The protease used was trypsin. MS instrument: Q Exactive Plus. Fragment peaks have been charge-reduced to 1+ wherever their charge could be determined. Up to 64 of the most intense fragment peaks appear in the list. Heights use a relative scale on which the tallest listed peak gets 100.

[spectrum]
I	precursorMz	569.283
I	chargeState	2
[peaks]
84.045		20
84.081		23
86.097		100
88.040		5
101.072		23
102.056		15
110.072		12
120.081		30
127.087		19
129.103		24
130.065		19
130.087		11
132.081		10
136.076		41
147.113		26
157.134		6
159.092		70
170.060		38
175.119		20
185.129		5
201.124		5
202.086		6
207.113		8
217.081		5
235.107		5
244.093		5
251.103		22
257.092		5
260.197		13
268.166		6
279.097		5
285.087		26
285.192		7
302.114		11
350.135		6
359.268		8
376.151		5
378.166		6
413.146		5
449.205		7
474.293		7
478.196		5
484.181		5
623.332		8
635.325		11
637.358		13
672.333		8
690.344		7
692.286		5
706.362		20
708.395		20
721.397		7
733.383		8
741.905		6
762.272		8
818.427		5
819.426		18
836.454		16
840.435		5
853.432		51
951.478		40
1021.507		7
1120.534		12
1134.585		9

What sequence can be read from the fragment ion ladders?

The neutral mass calculated from the precursor m/z 569.283 and charge 2+ is 1136.551 Da.

y series read C-terminus first; origin at water plus a proton (19.018):
y1 147.113: +128.095 = K
y2 260.197: +113.084 = L/I
y3 359.268: +99.071 = V
y4 474.293: +115.025 = D
y5 637.358: +163.065 = Y
y6 708.395: +71.037 = A
y7 836.454: +128.059 = Q
y8 951.478: +115.024 = D
From: last y ion; to: whole peptide (MH+); difference: 186.08 = W

The peptide matched here is WDQAYDVIK; its mass is calculated as 1136.550 Da. The mass differences alone cannot distinguish L from I.

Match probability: 0.99
Identified fragments: 84.05 (imm Q-NH3); 84.08 (imm K-NH3); 86.10 (imm L/I); 88.04 (imm D); 101.07 (imm Q); 129.10 (y1-H2O); 130.09 (y1-NH3); 136.08 (imm Y); 147.11 (y1); 159.09 (imm W); 207.11 (int(AY-CO)); 235.11 (int(AY)); 244.09 (int(DQ)); 251.10 (int(YD-CO)); 260.20 (y2); 279.10 (int(YD)); 302.11 (b2); 350.14 (int(AYD)); 359.27 (y3); 378.17 (int(YDV)); 413.15 (b3-NH3); 449.21 (int(AYDV)); 474.29 (y4); 478.20 (int(DQAY)); 484.18 (b4-NH3); 637.36 (y5); 708.40 (y6); 762.27 (b6-NH3); 819.43 (y7-NH3); 836.45 (y7); 951.48 (y8)